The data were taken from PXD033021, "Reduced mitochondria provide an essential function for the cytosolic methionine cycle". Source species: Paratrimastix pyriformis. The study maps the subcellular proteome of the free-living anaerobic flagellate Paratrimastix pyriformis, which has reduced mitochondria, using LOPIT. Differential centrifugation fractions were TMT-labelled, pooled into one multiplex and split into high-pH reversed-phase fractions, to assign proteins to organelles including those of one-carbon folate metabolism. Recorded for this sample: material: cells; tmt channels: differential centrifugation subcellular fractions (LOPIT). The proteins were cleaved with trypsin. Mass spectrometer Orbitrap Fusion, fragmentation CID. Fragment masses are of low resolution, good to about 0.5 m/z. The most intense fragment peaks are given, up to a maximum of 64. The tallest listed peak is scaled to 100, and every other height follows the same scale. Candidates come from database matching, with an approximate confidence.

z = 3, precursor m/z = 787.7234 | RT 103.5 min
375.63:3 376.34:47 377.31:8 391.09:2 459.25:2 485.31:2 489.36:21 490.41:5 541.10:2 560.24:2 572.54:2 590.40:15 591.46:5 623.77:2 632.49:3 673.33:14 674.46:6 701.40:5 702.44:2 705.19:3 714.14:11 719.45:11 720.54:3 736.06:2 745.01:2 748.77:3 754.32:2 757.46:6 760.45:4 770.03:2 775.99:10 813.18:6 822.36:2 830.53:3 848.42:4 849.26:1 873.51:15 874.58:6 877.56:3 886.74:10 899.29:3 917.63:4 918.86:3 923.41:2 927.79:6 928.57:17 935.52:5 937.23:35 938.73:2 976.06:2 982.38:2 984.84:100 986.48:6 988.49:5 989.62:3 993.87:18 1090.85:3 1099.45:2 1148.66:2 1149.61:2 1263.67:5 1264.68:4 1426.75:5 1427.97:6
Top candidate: [TMT6plex]-ESNISLDC[Carbamidomethyl]DYSEETLK[TMT6plex]
Estimated probability: 99%
Molecular formula: C94[13C]8H163N21[15N]2O38S
Calculated monoisotopic mass: 2360.1459 Da
Mass error: +1.0 ppm
Explained intensity: 79%
Cleavages seen: 12 of 15
Organism: Paratrimastix pyriformis
Observed mass: 2360.148 Da
Ion assignments: 984.84 b15-H2O^2, 376.34 y1, 937.23 b14^2, 489.36 y2, 993.87 b15^2, 590.40 y3, 873.51 b6, 673.33 b4, 719.45 y4, 714.14 b10^2, 886.74 b13^2, 377.31 y1 iso1, 874.58 b6 iso1, 674.46 b4 iso1, 757.46 b11^2, 988.49 b7, 591.46 y3 iso1, 701.40 y4-H2O, 1426.75 b10, 935.52 y6, 1263.67 b9, 490.41 y2 iso1, 760.45 b5, 1264.68 b9 iso1, 848.42 y5, 989.62 b7 iso1, 720.54 y4 iso1, 877.56 b13-H2O^2, 632.49 b9^2, 830.53 y5-H2O, 560.24 b3, 745.01 y10^2, 702.44 y4-H2O iso1, 849.26 y5 iso1